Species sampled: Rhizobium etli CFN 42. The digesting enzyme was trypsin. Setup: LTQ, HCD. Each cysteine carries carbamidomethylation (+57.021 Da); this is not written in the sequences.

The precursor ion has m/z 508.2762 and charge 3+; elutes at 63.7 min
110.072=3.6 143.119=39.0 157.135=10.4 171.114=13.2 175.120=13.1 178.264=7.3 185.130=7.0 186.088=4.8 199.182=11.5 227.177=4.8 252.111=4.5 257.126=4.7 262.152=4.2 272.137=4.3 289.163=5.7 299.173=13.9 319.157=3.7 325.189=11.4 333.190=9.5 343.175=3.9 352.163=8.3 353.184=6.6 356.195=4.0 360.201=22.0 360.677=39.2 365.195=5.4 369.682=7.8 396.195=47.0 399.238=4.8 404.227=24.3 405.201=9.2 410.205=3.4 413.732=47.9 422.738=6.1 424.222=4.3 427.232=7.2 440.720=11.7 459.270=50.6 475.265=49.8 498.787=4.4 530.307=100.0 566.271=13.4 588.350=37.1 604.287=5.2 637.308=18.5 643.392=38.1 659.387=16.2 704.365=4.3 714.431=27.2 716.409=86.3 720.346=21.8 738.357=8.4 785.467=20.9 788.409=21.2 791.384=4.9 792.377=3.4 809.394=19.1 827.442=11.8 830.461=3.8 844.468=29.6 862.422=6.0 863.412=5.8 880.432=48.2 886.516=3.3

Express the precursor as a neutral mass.
1521.807 Da, i.e. (m/z − 1.00728) × 3.

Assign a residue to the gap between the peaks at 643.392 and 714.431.
A gap of 71.039 fits alanine (A), residue mass 71.037.

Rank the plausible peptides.
HNISNATAAIAVANR [99%]

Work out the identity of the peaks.
175.120 = y1; 289.163 = y2; 360.201 = y3; 459.270 = y4; 530.307 = y5; 643.392 = y6; 714.431 = y7; 785.467 = y8; 886.516 = y9; 252.111 = b2; 365.195 = b3; 566.271 = b5; 637.308 = b6; 319.157 = b6++; 738.357 = b7; 369.682 = b7++; 809.394 = b8; 405.201 = b8++; 880.432 = b9; 440.720 = b9++; 272.137 = y2-NH3; 343.175 = y3-NH3; 720.346 = b7-H2O; 360.677 = b7-H2O++; 791.384 = b8-H2O; 396.195 = b8-H2O++; 862.422 = b9-H2O; 863.412 = b9-NH3; 143.119 = internal AV-CO; 157.135 = internal AI-CO; 171.114 = internal AV; 185.130 = internal AI; 186.088 = internal NA; 356.195 = internal AVAN; 110.072 = Imm-H

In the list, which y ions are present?
y1, y2, y3, y4, y5, y6, y7, y8 and y9.

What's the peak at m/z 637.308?
The peak at m/z 637.308 belongs to b6, i.e. the first 6 residues (HNISNA), charge 1+.

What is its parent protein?
UDP-N-acetylmuramate--L-alanine ligase (murC, Q2K6C2), residues 286 to 300.